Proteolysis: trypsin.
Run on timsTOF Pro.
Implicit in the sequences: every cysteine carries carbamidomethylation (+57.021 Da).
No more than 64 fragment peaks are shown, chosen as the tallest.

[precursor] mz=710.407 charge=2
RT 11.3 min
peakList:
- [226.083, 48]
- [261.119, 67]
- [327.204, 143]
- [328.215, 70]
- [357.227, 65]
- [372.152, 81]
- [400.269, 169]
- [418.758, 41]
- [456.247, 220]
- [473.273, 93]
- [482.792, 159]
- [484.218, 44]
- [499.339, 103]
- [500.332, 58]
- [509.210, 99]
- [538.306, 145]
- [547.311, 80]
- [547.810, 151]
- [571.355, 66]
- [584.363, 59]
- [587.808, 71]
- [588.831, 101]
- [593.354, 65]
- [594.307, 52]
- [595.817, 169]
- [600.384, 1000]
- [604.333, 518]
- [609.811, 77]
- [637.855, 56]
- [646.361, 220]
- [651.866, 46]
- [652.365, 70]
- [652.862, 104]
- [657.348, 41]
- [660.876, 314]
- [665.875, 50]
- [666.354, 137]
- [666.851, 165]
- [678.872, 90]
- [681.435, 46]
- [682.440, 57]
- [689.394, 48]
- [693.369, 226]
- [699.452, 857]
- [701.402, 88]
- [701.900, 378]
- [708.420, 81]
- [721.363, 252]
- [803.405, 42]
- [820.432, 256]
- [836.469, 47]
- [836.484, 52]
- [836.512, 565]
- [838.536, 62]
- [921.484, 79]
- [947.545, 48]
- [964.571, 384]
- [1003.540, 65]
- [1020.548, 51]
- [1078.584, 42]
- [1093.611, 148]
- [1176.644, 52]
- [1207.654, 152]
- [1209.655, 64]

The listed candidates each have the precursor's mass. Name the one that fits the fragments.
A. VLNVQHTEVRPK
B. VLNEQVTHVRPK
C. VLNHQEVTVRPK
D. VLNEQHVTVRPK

Option: D; peptide: VLNEQHVTVRPK. b and y ion matches: 12 for A, 17 for B, 16 for C and 21 for D.

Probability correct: 99%
Fragment ions: {"600.384": "y5", "699.452": "y6", "836.512": "y7", "604.333": "y10 2+", "964.571": "y8", "701.900": "parent-NH3 2+", "660.876": "y11 2+", "820.432": "b7", "721.363": "b6", "693.369": "a6", "456.247": "b4", "400.269": "y3", "595.817": "y10-NH3 2+", "482.792": "y8 2+", "1207.654": "y10", "1093.611": "y9", "538.306": "y9-H2O 2+", "327.204": "b3", "652.862": "y11-NH3 2+ isotope", "499.339": "y4", "588.831": "b10 2+", "509.210": "internal NEQH", "701.402": "parent-H2O 2+", "372.152": "internal NEQ", "547.311": "y9 2+", "921.484": "b8", "652.365": "y11-NH3 2+", "357.227": "internal TVR", "1176.644": "b10", "1020.548": "b9", "947.545": "y8-NH3", "681.435": "y6-H2O", "651.866": "y11-H2O 2+", "803.405": "b7-NH3", "418.758": "y7 2+"}